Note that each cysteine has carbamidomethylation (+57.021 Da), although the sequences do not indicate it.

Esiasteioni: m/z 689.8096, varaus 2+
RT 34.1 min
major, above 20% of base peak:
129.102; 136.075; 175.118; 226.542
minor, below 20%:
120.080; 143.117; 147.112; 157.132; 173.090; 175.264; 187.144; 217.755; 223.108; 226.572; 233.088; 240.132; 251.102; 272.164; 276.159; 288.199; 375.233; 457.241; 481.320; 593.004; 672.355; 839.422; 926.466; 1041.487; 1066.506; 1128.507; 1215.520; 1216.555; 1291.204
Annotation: 175.118 -> y1+ +R | 375.233 -> y3+ +VT | 839.422 -> y7+ | 1041.487 -> y9+ +DS | 1128.507 -> y10+ +S | 251.102 -> b2+ +YS | 233.088 -> b2-H2O+ | 223.108 -> a2+ | 136.075 -> immonium Y
Putative peptide: YSSDSSYVDVTR (99%)
Molecular formula: C58H87N15O24 | Mass error: -0.1 ppm | Matched intensity: 35% | Measured neutral mass: 1377.605 Da | Residues whose order the peaks leave open: Y1-S2, D4-S5, S6-D9, V10-T11

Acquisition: The sample: material: tomb wall material. The protein sample was treated with trypsin for digestion. Measured on Orbitrap Exploris 480.